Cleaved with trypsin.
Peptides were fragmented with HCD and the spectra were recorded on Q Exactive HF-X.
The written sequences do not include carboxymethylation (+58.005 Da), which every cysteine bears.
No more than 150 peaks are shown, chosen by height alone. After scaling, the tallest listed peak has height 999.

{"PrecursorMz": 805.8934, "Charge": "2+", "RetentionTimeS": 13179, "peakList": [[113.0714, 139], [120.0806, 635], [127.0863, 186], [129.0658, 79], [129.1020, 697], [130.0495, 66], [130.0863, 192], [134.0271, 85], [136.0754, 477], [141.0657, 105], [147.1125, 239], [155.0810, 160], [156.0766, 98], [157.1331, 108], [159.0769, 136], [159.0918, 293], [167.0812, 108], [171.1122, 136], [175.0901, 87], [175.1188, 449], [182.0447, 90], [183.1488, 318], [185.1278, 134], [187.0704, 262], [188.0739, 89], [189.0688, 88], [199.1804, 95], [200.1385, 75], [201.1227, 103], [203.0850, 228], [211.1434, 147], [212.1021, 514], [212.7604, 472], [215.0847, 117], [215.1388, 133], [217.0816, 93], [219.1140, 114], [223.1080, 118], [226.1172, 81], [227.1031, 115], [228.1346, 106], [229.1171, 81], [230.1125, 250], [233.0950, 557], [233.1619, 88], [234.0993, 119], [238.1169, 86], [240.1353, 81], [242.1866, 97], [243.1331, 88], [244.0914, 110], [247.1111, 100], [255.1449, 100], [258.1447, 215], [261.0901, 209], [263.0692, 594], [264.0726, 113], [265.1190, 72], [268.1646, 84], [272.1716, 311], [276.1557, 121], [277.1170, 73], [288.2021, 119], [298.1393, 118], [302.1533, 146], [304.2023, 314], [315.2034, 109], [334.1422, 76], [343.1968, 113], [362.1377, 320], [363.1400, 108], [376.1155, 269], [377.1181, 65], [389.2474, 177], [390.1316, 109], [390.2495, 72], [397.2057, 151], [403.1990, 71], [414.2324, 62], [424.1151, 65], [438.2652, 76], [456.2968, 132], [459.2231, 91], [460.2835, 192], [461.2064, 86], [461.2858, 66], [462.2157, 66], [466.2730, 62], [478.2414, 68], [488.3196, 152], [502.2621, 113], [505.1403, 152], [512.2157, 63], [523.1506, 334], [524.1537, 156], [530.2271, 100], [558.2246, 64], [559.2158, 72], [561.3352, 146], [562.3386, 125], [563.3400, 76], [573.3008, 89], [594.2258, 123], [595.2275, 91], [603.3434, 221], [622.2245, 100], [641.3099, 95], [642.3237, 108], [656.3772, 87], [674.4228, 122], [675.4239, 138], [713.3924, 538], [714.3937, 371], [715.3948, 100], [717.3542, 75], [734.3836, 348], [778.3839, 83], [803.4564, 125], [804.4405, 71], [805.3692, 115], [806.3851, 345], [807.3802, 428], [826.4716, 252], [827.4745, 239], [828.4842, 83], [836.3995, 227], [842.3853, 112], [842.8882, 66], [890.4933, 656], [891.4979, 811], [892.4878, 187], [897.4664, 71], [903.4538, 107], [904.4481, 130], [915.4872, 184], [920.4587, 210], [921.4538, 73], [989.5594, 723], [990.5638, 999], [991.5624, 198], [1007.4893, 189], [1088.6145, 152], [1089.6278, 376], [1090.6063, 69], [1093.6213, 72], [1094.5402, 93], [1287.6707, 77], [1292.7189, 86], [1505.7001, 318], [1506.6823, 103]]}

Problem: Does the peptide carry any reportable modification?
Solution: Yes. Modification list: oxidation on M4.

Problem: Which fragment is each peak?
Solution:
a1 134.0271
y1 175.1188
a2 233.0950
a2 M+1 234.0993
b2 261.0901
y2 288.2021
internal VDM(ox) 362.1377
internal VDM(ox) M+1 363.1400
b3 376.1155
b3 M+1 377.1181
y3 389.2474
y3 M+1 390.2495
y4 460.2835
internal VDM(ox)V 461.2064
y4 M+1 461.2858
b4-H2O 505.1403
b4 523.1506
b4 M+1 524.1537
b5-CH4SO 558.2246
y5 561.3352
a5 594.2258
a5 M+1 595.2275
b5 622.2245
y6 674.4228
y7 803.4564
y8 890.4933
y9 989.5594
y10 1088.6145

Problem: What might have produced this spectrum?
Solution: {"CVDM(ox)VVSELTATIR": "high"}